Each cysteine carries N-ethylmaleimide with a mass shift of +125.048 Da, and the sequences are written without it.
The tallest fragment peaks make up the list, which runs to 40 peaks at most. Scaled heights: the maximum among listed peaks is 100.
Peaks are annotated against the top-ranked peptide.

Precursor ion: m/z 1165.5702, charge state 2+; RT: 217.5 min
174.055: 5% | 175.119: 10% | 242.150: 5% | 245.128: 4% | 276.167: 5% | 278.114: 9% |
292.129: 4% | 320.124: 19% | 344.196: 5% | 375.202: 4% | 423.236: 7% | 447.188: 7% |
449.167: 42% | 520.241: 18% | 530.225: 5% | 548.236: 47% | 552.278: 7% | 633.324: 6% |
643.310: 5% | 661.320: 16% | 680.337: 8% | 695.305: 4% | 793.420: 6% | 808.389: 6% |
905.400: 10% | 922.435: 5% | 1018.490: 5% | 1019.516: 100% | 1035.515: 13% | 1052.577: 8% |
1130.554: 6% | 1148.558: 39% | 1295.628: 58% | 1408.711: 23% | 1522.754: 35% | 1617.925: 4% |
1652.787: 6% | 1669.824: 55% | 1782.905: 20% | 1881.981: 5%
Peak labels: y1 (175.119), y2 (276.167), y3 (423.236), y4 (552.278), y5 (680.337), y6 (793.420), y8 (1019.516), y9 (1148.558), y10 (1295.628), y11 (1408.711), y12 (1522.754), y13 (1669.824), y14 (1782.905), y15 (1881.981), b2 (320.124), b3 (449.167), b4 (548.236), b5 (661.320), b6 (808.389), b7 (922.435), b8 (1035.515), y9-H2O (1130.554), y13-NH3 (1652.787), b4-H2O (530.225), b5-H2O (643.310), b7-NH3 (905.400), b8-NH3 (1018.490), a2 (292.129), a4 (520.241), a5 (633.324), int LQ (242.150), int IFN (375.202), int W(+31.99)EV (447.188)
Candidate: TW(+31.99)EVIFNLFEPELQEFTR
Assignment confidence: 90%
Chemical formula: C109H156N24O33
Theoretical neutral mass: 2329.1267 Da
Matched intensity: 94%
Cleavages seen: 15 of 17
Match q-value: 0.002
Measured neutral mass: 2329.126 Da
Residues whose order the peaks leave open: T1-W2, P11-E12

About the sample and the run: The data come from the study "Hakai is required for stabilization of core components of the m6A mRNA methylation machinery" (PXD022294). Taxon: Drosophila melanogaster. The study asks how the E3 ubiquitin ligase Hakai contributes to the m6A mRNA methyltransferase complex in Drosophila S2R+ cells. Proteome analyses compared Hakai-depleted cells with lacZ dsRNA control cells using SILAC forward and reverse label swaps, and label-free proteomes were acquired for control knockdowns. Sample details: strain: S2R+; material: cells; genotype: control knockdown (lacZ dsRNA). The digesting enzyme was trypsin. Spectra were acquired by HCD fragmentation; the instrument was Q Exactive Plus.